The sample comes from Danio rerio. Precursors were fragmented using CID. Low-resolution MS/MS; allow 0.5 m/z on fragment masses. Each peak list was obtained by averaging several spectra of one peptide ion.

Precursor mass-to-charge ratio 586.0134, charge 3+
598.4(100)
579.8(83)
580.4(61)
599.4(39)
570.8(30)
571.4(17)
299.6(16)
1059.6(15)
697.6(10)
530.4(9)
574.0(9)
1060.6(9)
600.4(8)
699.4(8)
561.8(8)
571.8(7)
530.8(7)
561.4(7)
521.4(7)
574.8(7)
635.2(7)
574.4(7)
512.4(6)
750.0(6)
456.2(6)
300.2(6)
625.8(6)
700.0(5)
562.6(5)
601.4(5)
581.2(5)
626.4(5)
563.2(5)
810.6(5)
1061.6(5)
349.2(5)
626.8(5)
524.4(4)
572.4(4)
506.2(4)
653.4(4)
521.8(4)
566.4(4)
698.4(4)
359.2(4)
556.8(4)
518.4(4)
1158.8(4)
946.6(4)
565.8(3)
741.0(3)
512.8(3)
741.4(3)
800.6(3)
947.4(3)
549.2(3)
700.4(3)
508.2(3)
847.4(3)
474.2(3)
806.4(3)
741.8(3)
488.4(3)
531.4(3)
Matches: {"GSLTFEPLTLVPIQLK": "very strong, 99%"}
Calculated mass: 1755.0182 Da
Intensity explained: 56%
Order not fixed by the main ion series: G1-L3, P7-T9, P12-K16
Fragment assignments:
598.4(100) = y5
579.8(83) = b11^2
580.4(61) = unassigned
599.4(39) = y5+i
570.8(30) = b11-H2O^2
571.4(17) = unassigned
299.6(16) = y5^2
1059.6(15) = b10
697.6(10) = y6
530.4(9) = b10^2
574.0(9) = unassigned
1060.6(9) = b10+i
600.4(8) = unassigned
699.4(8) = y12^2
561.8(8) = unassigned
571.8(7) = unassigned
530.8(7) = unassigned
561.4(7) = y10^2
521.4(7) = unassigned
574.8(7) = unassigned
635.2(7) = b6
574.4(7) = unassigned
512.4(6) = unassigned
750.0(6) = y13^2
456.2(6) = unassigned
300.2(6) = unassigned
625.8(6) = unassigned
700.0(5) = unassigned
562.6(5) = unassigned
601.4(5) = unassigned
581.2(5) = unassigned
626.4(5) = unassigned
563.2(5) = unassigned
810.6(5) = y7
1061.6(5) = unassigned
349.2(5) = unassigned
626.8(5) = unassigned
524.4(4) = unassigned
572.4(4) = unassigned
506.2(4) = b5
653.4(4) = unassigned
521.8(4) = unassigned
566.4(4) = unassigned
698.4(4) = y6+i
359.2(4) = b4
556.8(4) = unassigned
518.4(4) = unassigned
1158.8(4) = b11
946.6(4) = b9
565.8(3) = unassigned
741.0(3) = unassigned
512.8(3) = unassigned
741.4(3) = unassigned
800.6(3) = unassigned
947.4(3) = unassigned
549.2(3) = unassigned
700.4(3) = unassigned
508.2(3) = unassigned
847.4(3) = unassigned
474.2(3) = unassigned
806.4(3) = unassigned
741.8(3) = unassigned
488.4(3) = unassigned
531.4(3) = unassigned